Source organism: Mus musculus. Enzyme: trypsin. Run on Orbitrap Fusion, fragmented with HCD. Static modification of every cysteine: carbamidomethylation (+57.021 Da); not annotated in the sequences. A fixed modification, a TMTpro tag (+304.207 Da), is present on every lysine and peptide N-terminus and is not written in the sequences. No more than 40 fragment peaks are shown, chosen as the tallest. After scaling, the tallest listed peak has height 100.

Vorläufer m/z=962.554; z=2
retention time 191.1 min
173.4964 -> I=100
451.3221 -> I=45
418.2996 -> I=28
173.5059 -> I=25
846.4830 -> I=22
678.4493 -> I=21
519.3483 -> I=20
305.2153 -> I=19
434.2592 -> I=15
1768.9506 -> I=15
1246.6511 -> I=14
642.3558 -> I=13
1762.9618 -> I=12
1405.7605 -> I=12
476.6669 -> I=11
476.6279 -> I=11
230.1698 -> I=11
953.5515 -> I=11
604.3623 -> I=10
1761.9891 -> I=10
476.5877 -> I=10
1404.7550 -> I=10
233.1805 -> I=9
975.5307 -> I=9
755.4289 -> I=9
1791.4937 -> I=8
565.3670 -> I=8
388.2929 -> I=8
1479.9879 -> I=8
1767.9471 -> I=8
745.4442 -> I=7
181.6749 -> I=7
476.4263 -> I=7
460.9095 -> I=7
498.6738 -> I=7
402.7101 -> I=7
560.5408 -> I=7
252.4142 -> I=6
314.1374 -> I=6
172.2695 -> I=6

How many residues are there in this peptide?
Length: 12 residues.

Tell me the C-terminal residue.
Lysine, i.e. K.

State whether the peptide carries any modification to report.
No reportable modification.

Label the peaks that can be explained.
tag ion at 305.2153, b1 at 434.2592, y1 at 451.3221, a2 at 519.3483, b3 at 604.3623, y3 at 678.4493, b5 at 846.4830, p-H2O(2+) at 953.5515, b6 at 975.5307, b9 at 1246.6511

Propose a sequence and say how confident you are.
1. ELGLEEGVDNLK	near certain

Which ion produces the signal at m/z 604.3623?
m/z 604.3623: b3, the first 3 residues (ELG), charge 1+.

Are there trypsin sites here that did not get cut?
Missed sites: 0.